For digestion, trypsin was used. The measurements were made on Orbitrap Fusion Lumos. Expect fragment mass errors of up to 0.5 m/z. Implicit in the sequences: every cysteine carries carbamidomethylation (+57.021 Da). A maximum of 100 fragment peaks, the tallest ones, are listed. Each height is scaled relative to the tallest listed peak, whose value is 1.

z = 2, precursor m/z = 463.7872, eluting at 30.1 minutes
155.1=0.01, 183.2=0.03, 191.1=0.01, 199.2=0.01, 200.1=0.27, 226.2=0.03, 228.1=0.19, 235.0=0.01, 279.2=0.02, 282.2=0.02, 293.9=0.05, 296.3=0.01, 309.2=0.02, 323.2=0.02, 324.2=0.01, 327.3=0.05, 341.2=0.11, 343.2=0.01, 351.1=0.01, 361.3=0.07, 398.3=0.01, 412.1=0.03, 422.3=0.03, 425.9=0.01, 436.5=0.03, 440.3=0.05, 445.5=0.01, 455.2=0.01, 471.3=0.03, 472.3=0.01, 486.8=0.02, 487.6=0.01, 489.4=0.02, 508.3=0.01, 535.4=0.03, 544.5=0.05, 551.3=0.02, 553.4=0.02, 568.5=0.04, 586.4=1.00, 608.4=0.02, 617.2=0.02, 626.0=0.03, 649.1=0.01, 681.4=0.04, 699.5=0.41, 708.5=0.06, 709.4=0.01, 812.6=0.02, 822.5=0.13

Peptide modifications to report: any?
No, none to report.

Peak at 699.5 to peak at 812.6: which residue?
The step is 113.1; leucine or isoleucine (L/I) has residue mass 113.1 and matches it.

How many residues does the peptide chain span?
It contains 8 residues.

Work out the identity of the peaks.
361.3 [y3], 489.4 [y4], 586.4 [y5], 293.9 [y5++], 699.5 [y6], 812.6 [y7], 228.1 [b2], 341.2 [b3], 471.3 [y4-H2O], 568.5 [y5-H2O], 681.4 [y6-H2O], 323.2 [b3-H2O], 200.1 [a2]

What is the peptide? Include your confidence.
NLIPQTLK - 0.99

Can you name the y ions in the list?
y3, y4, y5, y6 and y7.

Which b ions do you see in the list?
b2 and b3.

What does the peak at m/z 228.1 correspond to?
m/z 228.1: b2, the first 2 residues (NL), charge 1+.

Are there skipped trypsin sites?
There are none.